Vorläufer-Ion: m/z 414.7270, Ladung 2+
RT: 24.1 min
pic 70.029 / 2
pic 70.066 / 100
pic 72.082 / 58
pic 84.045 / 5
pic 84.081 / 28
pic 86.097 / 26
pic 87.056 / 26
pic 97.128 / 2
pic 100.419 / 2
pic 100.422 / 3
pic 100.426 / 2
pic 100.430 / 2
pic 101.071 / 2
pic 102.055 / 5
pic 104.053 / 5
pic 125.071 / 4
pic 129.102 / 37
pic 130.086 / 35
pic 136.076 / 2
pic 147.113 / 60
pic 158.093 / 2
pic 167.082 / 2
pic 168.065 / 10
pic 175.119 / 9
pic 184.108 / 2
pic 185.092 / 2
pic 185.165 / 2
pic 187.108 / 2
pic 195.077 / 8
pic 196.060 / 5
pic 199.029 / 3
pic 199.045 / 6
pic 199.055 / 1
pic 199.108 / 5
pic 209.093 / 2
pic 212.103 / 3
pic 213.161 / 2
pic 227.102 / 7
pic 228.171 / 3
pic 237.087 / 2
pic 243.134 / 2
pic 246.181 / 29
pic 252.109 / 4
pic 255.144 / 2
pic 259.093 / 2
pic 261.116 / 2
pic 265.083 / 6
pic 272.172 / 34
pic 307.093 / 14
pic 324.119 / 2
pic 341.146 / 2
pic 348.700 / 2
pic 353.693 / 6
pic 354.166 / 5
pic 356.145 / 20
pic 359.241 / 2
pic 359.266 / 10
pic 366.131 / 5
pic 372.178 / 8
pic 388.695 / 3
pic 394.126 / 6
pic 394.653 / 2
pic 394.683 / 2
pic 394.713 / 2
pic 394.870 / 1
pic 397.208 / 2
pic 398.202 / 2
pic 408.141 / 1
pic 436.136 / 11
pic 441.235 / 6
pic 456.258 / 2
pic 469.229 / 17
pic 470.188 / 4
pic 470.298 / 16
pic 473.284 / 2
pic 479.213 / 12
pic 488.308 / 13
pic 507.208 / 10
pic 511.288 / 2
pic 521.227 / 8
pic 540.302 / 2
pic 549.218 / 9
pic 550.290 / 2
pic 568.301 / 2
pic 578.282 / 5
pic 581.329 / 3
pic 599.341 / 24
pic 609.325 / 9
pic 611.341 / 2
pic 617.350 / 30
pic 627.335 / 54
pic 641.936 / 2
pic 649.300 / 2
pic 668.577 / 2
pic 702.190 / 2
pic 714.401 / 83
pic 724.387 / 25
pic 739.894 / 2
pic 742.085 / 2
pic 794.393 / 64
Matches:
  NPEEIVK (99%)
PTMs: none | Precursor error: +0.7 ppm | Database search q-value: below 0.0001 | Protein: ABC transporter, solute-binding protein (FUT82_03370, A0A0B7GUR3) | Residues the ladder does not order: none
Identified fragments: 70.07 (imm(P)); 72.08 (imm(V)); 84.05 (imm(E-H2O)); 84.08 (imm(K-NH3)); 86.10 (imm(L/I)); 87.06 (a1); 102.06 (imm(E)); 129.10 (y1-H2O); 130.09 (y1-NH3); 147.11 (y1); 184.11 (a2); 185.17 (internal IV-CO); 195.08 (b2-NH3); 199.11 (internal PE-CO); 209.09 (internal PE-H2O); 212.10 (b2); 213.16 (internal IV); 227.10 (internal PE); 228.17 (y2-H2O); 243.13 (internal EI); 246.18 (y2); 259.09 (internal EE); 324.12 (b3-NH3); 341.15 (b3); 348.70 (y6-H2O++); 354.17 (internal EEI-H2O); 356.15 (internal PEE); 359.27 (y3); 372.18 (internal EEI); 469.23 (internal PEEI); 470.19 (b4); 470.30 (y4-H2O); 488.31 (y4); 568.30 (internal PEEIV); 599.34 (y5-H2O); 617.35 (y5); 714.40 (y6)

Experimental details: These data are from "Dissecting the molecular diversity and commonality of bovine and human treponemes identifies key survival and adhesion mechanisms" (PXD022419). Experimental condition: organism: Treponema phagedenis; material: cell pellet. Digest: trypsin. Recorded on Q Exactive.